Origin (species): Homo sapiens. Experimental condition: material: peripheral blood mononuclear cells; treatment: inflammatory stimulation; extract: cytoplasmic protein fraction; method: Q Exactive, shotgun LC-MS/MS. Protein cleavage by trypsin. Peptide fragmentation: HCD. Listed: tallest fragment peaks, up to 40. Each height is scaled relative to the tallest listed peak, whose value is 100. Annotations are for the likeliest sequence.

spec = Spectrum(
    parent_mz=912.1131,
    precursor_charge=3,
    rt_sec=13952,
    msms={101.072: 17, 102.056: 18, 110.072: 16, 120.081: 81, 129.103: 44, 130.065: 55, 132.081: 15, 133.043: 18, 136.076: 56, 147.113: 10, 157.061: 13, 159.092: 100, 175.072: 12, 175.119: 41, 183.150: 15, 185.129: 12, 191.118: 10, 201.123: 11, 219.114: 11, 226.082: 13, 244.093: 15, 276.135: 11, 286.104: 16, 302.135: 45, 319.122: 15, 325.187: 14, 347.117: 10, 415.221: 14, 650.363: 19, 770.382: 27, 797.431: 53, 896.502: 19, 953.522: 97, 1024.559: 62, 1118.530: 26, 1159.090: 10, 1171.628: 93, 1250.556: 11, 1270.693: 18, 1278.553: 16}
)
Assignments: 175.119 (y(1) +R), 650.363 (y(5)), 797.431 (y(6) +F), 896.502 (y(7) +V), 953.522 (y(8) +G), 1024.559 (y(9) +A), 1171.628 (y(10) +F), 1270.693 (y(11) +V), 1159.090 (y(19)^2), 175.072 (b(2) +SS), 770.382 (b(7)), 1118.530 (b(10) +YGQ), 1278.553 (b(11) +C(+57.02)), 157.061 (b(2)-18), 286.104 (b(3)-18), 1250.556 (a(11)), 191.118 (internal FA-28), 219.114 (internal FA), 226.082 (internal EN-18), 244.093 (internal EN), 276.135 (internal FAG), 319.122 (internal C(+57.02)W-28), 347.117 (internal C(+57.02)W), 101.072 (Q immonium), 102.056 (E immonium), 120.081 (F immonium), 133.043 (C(cam) immonium), 136.076 (Y immonium), 159.092 (W immonium)
Best hit: SSENPVRYGQC(+57.02)WVFAGVFNTFLR
Certainty: 0.99
Chemical formula: C125H180N34O34S
Calculated mass: 2733.3122 Da
Error: +1.9 ppm
Explained intensity: 78%
Bonds covered: 13 of 22
Source protein: Coagulation factor XIII A chain (F13A1, P00488)
Protein positions: 305-327
Observed mass: 2733.317 Da